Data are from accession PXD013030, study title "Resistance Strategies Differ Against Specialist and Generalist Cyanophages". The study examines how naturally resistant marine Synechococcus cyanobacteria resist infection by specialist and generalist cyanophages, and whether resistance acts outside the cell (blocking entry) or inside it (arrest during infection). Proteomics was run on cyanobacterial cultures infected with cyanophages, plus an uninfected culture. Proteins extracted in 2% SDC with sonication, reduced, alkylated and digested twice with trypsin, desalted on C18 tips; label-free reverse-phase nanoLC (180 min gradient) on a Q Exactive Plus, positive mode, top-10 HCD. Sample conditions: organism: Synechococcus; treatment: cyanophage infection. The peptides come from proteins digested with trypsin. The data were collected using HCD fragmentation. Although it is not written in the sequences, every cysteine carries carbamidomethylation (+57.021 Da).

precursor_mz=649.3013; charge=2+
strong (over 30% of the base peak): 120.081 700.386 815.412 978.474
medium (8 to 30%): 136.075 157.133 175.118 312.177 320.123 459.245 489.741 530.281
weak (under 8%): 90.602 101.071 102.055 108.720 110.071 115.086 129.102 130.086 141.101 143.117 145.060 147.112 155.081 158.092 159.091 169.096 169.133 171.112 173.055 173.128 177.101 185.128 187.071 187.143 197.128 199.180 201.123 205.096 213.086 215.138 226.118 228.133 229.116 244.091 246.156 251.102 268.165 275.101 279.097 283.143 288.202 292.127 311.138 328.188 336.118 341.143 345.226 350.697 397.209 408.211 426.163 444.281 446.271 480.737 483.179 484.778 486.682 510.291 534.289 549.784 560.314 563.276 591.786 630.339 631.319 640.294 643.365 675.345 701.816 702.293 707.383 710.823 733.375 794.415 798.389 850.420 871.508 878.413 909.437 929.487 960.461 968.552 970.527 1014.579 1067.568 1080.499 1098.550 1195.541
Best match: DGFYDGLAFHR
Reliability: 0.99
PTMs: none
Precursor error: -0.5 ppm
Backbone bonds with an ion: 10 of 10
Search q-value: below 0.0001
Measured neutral mass: 1296.588 Da
Residues the ladder does not order: none
Identified fragments:
Imm-H: 110.071
Imm-F: 120.081
Imm-Y: 136.075
int GL-28: 143.117
a2: 145.060
int LA-28: 157.133
y1-17: 158.092
int GL: 171.112
b2: 173.055
y1: 175.118
int GF-28: 177.101
int LA: 185.128
int GF: 205.096
int YD-28: 251.102
int YD: 279.097
int FY-28: 283.143
a3: 292.127
int FY: 311.138
y2: 312.177
b3: 320.123
int YDG: 336.118
y6(2+): 350.697
y7(2+): 408.211
int FYD: 426.163
y3: 459.245
y8-18(2+): 480.737
y8(2+): 489.741
y4: 530.281
y9(2+): 563.276
y10(2+): 591.786
precursor-18(2+): 640.294
y5: 643.365
y6: 700.386
y7-17: 798.389
y7: 815.412
y8-18: 960.461
y8: 978.474